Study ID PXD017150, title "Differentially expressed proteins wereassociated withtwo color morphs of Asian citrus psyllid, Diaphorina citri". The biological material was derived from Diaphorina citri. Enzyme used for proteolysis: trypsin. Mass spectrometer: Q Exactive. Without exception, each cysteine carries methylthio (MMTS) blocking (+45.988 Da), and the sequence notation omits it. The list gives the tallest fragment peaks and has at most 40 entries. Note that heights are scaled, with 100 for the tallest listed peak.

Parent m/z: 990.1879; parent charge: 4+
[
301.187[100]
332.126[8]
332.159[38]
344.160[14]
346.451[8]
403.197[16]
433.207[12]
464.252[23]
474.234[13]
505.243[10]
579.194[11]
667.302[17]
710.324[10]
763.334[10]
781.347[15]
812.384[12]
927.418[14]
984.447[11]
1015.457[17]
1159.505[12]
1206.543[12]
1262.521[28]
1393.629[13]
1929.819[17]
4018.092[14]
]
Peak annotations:
mz,ion
301.187,y3
332.159,b3
403.197,internal PYAA
433.207,internal PYTA
464.252,y4
474.234,internal PYAAA
667.302,b6
812.384,y7
927.418,y8
1015.457,b10
1262.521,y11
1393.629,b14
Proposed peptides:
#1 AYPYTAGYGAYSGAYPYAAAPYTAAYGYDDGQYYPGK 90%
Mods: none
Formula: C188H241N39O57
Theoretical neutral mass: 3956.7159 Da
Precursor mass error: +1.7 ppm
Cleavages seen: 9 of 36
Protein match: Prisilkin-39-like (LOC103518540, A0A1S3DIT0)
Measured neutral mass: 3956.722 Da
Residues the ladder does not order: A1-P3, Y4-A6, G7-A10, Y11-A14, Y15-Y26, G27-D29, G31-Y33, P35-K37